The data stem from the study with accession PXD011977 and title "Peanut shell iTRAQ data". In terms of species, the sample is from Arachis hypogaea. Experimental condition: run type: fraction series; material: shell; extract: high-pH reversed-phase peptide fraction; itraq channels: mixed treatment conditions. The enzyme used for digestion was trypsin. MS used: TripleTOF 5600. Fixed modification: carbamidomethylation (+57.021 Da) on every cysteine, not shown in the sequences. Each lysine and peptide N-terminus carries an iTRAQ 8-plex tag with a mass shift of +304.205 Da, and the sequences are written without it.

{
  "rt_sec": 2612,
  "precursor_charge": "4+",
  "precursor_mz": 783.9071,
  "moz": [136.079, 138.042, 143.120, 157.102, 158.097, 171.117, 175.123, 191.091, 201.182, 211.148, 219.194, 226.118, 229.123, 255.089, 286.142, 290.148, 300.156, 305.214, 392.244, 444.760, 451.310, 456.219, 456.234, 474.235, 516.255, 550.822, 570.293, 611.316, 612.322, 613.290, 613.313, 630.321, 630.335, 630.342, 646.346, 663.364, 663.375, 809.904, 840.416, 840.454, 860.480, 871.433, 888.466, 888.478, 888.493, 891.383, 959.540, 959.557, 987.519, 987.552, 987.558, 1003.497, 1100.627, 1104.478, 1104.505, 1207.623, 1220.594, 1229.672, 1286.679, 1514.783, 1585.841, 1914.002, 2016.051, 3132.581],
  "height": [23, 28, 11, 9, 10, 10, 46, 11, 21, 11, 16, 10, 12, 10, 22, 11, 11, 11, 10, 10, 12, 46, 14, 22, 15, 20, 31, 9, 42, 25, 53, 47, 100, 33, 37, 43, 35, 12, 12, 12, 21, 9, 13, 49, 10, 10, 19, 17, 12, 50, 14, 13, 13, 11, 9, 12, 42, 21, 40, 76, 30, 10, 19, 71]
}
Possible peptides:
- SRDPQVLEGLDAVLDVGGVYDPSRDR: probable
Mods: only the fixed ones
Elemental formula: C127[13C]7H218N39[15N]O46
Calculated mass: 3131.6154 Da
Mass error: -5.1 ppm
Share of listed intensity explained: 51%
Backbone bonds with an ion: 12 of 25
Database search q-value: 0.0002
Annotation: int(PQ) at 226.118, y2 at 290.148, int(LEG) at 300.156, b1 at 392.244, int(DPSR) at 456.219, y4-17 at 516.255, b7(2+) at 550.822, y5-18 at 612.322, y5-17 at 613.313, y5 at 630.335, b3-17 at 646.346, b3 at 663.375, y15(2+) at 809.904, a5 at 860.480, b5 at 888.478, y7-17 at 891.383, a6 at 959.557, b6 at 987.552, b7 at 1100.627, y10-17 at 1104.505, y11 at 1220.594, b8 at 1229.672, b9 at 1286.679, b11 at 1514.783, b12 at 1585.841